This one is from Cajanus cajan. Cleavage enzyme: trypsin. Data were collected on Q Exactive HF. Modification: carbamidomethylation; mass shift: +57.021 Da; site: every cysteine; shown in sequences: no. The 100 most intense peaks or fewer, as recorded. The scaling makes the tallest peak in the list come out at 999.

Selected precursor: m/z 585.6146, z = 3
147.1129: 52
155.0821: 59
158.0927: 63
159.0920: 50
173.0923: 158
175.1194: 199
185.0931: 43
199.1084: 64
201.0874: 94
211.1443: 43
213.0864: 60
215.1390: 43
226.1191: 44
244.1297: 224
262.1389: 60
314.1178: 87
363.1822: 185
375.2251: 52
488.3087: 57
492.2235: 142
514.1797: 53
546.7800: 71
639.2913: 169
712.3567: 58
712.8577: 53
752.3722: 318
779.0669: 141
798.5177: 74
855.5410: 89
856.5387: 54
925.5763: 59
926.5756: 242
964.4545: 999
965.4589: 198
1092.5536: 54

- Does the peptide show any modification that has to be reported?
  Negative.

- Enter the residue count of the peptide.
  It has 15 residues.

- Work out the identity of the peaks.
  y1 = 175.1194; y3 = 363.1822; y4 = 492.2235; y5 = 639.2913; y6 = 752.3722; y8 = 964.4545; y9 = 1092.5536; y9²⁺ = 546.7800; y12²⁺ = 712.3567; b2 = 201.0874; y1-NH3 = 158.0927; b3-H2O = 314.1178; a2 = 173.0923; PD-CO internal = 185.0931; PD internal = 213.0864; y12²⁺ isotope = 712.8577; y8 isotope = 965.4589

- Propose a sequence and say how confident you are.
  EAMMSLKPDLFEGMR
Match probability: 99%

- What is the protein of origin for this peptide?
  Uncharacterized protein (KK1_015988, A0A151T396), residues 38 to 52.

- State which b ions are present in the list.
  b2.

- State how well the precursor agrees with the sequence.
  With a calculated m/z of 585.6140, the error comes to +1.0 ppm.

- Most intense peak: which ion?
  m/z 964.4545 is identified as y8, representing the last 8 residues (PDLFEGMR), charge 1+.